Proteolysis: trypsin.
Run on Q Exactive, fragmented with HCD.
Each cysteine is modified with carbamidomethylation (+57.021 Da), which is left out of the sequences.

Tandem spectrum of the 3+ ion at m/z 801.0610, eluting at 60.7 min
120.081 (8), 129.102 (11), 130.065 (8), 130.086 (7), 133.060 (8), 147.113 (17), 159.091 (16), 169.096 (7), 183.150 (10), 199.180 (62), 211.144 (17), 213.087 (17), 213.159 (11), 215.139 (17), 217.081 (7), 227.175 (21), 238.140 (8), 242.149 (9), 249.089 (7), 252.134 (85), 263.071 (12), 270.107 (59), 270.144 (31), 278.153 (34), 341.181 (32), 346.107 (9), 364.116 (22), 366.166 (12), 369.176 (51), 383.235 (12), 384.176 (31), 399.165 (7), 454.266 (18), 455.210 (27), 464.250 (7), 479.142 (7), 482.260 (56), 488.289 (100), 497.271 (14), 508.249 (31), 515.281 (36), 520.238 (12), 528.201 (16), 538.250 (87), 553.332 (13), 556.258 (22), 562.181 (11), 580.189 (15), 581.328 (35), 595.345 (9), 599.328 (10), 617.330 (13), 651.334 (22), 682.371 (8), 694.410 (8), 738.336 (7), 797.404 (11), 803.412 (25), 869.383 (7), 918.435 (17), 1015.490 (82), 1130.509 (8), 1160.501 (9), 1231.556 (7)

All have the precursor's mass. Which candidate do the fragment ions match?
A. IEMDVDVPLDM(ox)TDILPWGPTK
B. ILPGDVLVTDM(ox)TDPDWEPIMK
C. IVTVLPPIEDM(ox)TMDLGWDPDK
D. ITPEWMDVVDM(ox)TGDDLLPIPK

B
The matched b and y ions number 1 for A, 12 for B, 2 for C and 2 for D.

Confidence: firm, 99%
Ion assignments: 129.102 -> y1-H2O, 130.086 -> y1-NH3, 147.113 -> y1, 159.091 -> W immonium, 199.180 -> a2, 227.175 -> b2, 270.107 -> int. PGD, 278.153 -> y2, 346.107 -> int. TDM(ox)-H2O, 364.116 -> int. TDM(ox), 369.176 -> int. PGDV, 399.165 -> int. PDW, 479.142 -> int. DM(ox)TD, 482.260 -> int. PGDVL, 488.289 -> y4, 508.249 -> y8^2+, 581.328 -> int. PGDVLV, 595.345 -> b6, 599.328 -> y5-H2O, 617.330 -> y5, 803.412 -> y6, 918.435 -> y7, 1015.490 -> y8, 1130.509 -> y9, 1231.556 -> y10